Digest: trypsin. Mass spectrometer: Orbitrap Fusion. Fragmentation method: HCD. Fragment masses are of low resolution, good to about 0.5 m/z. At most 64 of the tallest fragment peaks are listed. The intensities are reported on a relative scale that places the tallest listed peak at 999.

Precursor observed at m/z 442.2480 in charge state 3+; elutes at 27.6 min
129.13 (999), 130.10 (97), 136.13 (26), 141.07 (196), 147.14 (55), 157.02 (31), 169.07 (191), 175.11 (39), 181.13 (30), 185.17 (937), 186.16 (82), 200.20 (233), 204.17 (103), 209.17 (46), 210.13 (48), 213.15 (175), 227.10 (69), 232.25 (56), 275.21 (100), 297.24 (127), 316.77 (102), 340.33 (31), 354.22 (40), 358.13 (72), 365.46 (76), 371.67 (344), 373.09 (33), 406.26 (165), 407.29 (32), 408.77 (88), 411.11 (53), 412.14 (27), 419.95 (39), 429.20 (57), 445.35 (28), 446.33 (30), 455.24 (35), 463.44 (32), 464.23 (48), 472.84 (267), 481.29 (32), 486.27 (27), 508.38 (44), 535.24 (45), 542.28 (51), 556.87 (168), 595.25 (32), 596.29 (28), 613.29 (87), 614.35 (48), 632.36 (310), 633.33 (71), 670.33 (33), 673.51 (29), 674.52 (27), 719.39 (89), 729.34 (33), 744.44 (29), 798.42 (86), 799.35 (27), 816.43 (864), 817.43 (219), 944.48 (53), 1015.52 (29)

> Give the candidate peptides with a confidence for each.
LVPAKPSPEMAGK - confident

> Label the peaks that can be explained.
147.14 y1+ +K; 204.17 y2+ +G; 275.21 y3+ +A; 406.26 y4+ +M; 535.24 y5+ +E; 632.36 y6+ +P; 316.77 y6++; 719.39 y7+ +S; 816.43 y8+ +P; 408.77 y8++; 944.48 y9+ +K; 472.84 y9++; 1015.52 y10+ +A; 508.38 y10++; 556.87 y11++ +P; 371.67 y11+++; 213.15 b2+ +LV; 129.13 y1-H2O+; 798.42 y8-H2O+; 185.17 a2+; 407.29 y4+ isotope; 633.33 y6+ isotope; 817.43 y8+ isotope

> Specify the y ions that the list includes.
y1, y2, y3, y4, y5, y6, y7, y8, y9, y10 and y11.

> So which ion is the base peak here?
Assignment for m/z 129.13: y1-H2O+, i.e. the last residue (K), charge 1+ after loss of water.

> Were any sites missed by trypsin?
No.